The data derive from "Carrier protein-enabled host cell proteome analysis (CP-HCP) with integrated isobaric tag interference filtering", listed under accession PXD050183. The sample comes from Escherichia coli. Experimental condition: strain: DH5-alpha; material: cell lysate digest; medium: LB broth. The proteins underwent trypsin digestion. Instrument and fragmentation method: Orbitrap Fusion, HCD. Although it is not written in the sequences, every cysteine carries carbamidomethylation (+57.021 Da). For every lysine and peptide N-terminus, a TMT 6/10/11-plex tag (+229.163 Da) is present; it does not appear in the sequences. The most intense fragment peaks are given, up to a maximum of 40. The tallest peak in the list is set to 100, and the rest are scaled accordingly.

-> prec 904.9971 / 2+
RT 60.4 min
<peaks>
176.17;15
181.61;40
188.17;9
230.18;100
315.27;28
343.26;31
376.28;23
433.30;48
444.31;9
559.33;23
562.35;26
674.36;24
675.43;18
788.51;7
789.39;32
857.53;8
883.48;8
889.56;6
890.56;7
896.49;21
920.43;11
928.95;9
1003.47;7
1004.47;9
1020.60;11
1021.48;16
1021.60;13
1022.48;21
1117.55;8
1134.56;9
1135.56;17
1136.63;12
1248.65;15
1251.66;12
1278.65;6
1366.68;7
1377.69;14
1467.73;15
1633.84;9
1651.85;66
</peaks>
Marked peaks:
y1 +K 376.28
y2 +G 433.30
y3 +E 562.35
y4 +I 675.43
y5 +I 788.51
y6 +T 889.56
y7 +M 1020.60
b1 +L 343.26
b2 +T 444.31
b3 +D 559.33
b4 +D 674.36
b5 +D 789.39
b6 +M 920.43
b7 +T 1021.48
b8 +I 1134.56
b7-18 1003.47
a1 315.27
prec-17(2+) 896.49
y6 13C 890.56
b7-18 13C 1004.47
y7 13C 1021.60
Top hit: LTDDDMTIIEGK - firm, 99%
Modifications: only the fixed ones; Monoisotopic mass: 1807.9643 Da; Matched intensity: 49%; Cleavages seen: 11 of 11; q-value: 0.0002; Source protein: UPF0337 protein YjbJ (yjbJ, P68207); Protein positions: 24-35; Neutral mass: 1807.980 Da; Order taken from the database: none